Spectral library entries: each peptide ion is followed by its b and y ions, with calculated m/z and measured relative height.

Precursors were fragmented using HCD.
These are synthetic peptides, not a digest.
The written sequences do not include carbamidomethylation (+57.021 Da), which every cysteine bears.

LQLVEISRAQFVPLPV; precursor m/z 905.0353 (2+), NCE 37
215.139 100 y2
242.150 21 b2
328.223 2 y3
355.234 8 b3
425.276 3 y4
454.302 2 b4
583.345 2 b5
939.562 3 b8
1010.599 2 b9
1113.641 4 y10
1138.658 5 b10
1226.726 1 y11
1285.726 8 b11
1355.768 3 y12
1384.795 9 b12
1454.837 2 y13
1567.921 10 y14
1594.932 4 b14

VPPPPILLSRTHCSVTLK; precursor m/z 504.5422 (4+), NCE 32
147.113 14 y1
197.128 20 b2
260.197 5 y2
294.181 3 b3
354.191 3 y6^2+
361.245 6 y3
434.571 3 y11^3+
460.313 2 y4
472.266 3 y12^3+
488.287 3 b5
509.961 1 y13^3+
542.312 22 y14^3+
547.345 2 y5
574.663 100 y15^3+
594.811 22 y10^2+
601.371 5 b6
607.013 75 y16^3+
639.364 12 y17^3+
651.353 38 y11^2+
707.376 5 y6
707.895 29 y12^2+
714.455 1 b7
764.437 7 y13^2+
812.964 44 y14^2+
861.490 24 y15^2+
910.017 2 y16^2+

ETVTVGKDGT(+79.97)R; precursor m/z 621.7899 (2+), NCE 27
175.119 27 y1
231.098 34 b2
330.166 20 b3
431.214 47 b4
457.211 24 y8^2+
506.745 24 y9^2+
557.269 26 y10^2+
656.276 23 y5
713.298 100 y6
812.366 49 y7
830.425 31 b8
913.414 59 y8
1012.482 26 y9

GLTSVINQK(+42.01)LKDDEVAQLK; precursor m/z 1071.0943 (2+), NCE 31
147.113 29 y1
260.197 56 y2
272.160 32 b3
388.255 31 y3
458.261 31 b5
459.293 97 y4
785.925 39 y13^2+
842.467 31 y14^2+
917.457 38 y8
983.552 30 b9
1045.552 99 y9
1158.636 71 y10
1328.742 40 y11
1570.844 100 y13
1683.928 60 y14

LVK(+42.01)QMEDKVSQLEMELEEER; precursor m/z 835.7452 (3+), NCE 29
175.119 15 y1
213.160 25 b2
304.162 26 y2
383.265 59 b3
433.204 23 y3
468.211 3 y7^2+
507.768 6 b8^2+
511.324 16 b4
557.302 11 b9^2+
562.247 36 y4
600.818 9 b10^2+
642.364 11 b5
653.303 2 y10^2+
664.848 14 b11^2+
675.331 61 y5
721.390 8 b12^2+
771.407 8 b6
785.911 8 b13^2+
804.373 63 y6
810.401 12 y13^2+
867.914 13 y14^2+
886.434 10 b7
932.436 19 y15^2+
935.414 92 y7
997.956 45 y16^2+
1014.529 7 b8
1061.985 28 y17^2+
1064.456 100 y8
1113.597 14 b9
1147.038 59 y18^2+
1177.541 47 y9
1196.572 3 y19^2+
1200.629 8 b10
1305.599 12 y10
1328.688 9 b11
1392.631 39 y11
1491.700 11 y12
1619.795 2 y13